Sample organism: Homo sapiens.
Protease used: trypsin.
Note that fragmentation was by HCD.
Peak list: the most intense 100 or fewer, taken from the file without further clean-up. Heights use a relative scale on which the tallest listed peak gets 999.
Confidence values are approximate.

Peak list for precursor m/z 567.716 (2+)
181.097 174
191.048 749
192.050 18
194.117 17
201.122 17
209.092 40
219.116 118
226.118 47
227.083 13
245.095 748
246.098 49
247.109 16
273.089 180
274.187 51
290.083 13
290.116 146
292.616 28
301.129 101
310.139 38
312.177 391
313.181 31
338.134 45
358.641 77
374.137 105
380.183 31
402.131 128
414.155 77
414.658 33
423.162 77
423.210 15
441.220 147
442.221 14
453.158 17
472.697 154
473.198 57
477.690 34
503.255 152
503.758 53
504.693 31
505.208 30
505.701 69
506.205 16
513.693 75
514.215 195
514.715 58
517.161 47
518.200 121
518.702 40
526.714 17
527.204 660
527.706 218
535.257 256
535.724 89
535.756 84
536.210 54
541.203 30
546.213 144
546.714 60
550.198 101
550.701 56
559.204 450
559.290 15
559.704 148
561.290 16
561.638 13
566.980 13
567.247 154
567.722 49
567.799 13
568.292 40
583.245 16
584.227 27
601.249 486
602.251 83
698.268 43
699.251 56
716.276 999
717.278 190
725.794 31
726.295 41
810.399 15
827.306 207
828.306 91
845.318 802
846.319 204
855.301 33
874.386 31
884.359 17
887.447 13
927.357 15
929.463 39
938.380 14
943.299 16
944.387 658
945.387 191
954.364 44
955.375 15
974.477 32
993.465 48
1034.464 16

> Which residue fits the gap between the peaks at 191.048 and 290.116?
A gap of 99.068 fits valine (V), residue mass 99.068.

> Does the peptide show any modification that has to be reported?
Yes. Present: carbamylation on the N-terminus, oxidation on M1 and carbamidomethylation on C5.

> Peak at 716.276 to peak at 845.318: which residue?
The observed gap, 129.042, agrees with the residue mass of glutamate (E), 129.043.

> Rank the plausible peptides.
[Carbamyl]-M[Oxidation]VEDC[Carbamidomethyl]EHR (0.99)

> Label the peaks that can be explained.
191.048 [b1] | 192.050 [b1 isotope] | 226.118 [b2-CH4SO] | 290.116 [b2] | 292.616 [y4-NH3 2+] | 301.129 [y4 2+] | 312.177 [y2] | 313.181 [y2 isotope] | 358.641 [y5 2+] | 414.155 [y6-H2O 2+] | 414.658 [y6-H2O 2+ isotope] | 423.162 [y6 2+] | 423.210 [y3-H2O] | 441.220 [y3] | 442.221 [y3 isotope] | 472.697 [y7 2+] | 473.198 [y7 2+ isotope] | 559.204 [parent-NH3 2+] | 559.704 [parent-NH3 2+ isotope] | 584.227 [y4-NH3] | 601.249 [y4] | 602.251 [y4 isotope] | 698.268 [y5-H2O] | 699.251 [y5-NH3] | 716.276 [y5] | 717.278 [y5 isotope] | 827.306 [y6-H2O] | 828.306 [y6-H2O isotope] | 845.318 [y6] | 846.319 [y6 isotope] | 927.357 [y7-NH3] | 944.387 [y7] | 945.387 [y7 isotope]